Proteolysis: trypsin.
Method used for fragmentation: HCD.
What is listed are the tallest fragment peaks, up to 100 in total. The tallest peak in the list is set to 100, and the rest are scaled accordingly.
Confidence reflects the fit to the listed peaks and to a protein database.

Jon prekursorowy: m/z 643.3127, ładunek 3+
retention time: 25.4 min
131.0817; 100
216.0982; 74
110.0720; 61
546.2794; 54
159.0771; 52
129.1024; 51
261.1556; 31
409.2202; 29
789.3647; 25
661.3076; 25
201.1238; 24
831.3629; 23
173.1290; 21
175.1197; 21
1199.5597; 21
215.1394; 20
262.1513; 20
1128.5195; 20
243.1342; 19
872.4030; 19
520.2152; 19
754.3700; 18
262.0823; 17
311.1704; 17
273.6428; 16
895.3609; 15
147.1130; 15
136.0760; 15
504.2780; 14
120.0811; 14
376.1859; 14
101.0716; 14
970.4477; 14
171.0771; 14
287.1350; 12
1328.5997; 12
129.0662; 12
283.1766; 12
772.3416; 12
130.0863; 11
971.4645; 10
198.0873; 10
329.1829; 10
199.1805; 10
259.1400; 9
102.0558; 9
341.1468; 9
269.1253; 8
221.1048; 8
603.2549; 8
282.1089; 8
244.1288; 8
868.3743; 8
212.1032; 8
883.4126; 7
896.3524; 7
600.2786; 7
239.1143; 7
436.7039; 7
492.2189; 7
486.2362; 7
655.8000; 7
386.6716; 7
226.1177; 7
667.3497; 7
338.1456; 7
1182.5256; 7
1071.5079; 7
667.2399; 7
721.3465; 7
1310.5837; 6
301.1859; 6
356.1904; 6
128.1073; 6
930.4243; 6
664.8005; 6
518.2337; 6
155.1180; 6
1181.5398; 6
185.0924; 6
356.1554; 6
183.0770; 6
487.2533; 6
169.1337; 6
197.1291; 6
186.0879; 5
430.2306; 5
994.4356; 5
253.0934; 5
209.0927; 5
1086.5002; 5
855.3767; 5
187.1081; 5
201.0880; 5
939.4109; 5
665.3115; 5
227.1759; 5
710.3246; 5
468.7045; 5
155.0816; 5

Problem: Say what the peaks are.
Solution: 147.1130 y1 | 261.1556 y2 | 131.0817 y2²⁺ | 376.1859 y3 | 504.2780 y4 | 667.3497 y5 | 754.3700 y6 | 883.4126 y7 | 970.4477 y8 | 1071.5079 y9 | 1128.5195 y10 | 1199.5597 y11 | 600.2786 y11²⁺ | 1328.5997 y12 | 664.8005 y12²⁺ | 721.3465 y13²⁺ | 159.0771 b2 | 216.0982 b3 | 287.1350 b4 | 487.2533 b6 | 129.1024 y1-H2O | 130.0863 y1-NH3 | 244.1288 y2-NH3 | 1181.5398 y11-H2O | 1182.5256 y11-NH3 | 1310.5837 y12-H2O | 655.8000 y12-H2O²⁺ | 198.0873 b3-H2O | 269.1253 b4-H2O | 356.1554 b5-H2O | 259.1400 a4 | 329.1829 internal GASI | 102.0558 immonium E | 136.0760 immonium Y

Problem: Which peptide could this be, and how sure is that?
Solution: SAGASIIEAGTSESYKN[+0.9840]NK
P(correct): 95%
Also possible: SAGASIIEAGTSESYKNN[+0.9840]K (prob. 5%)
The doubt is over which residue is modified.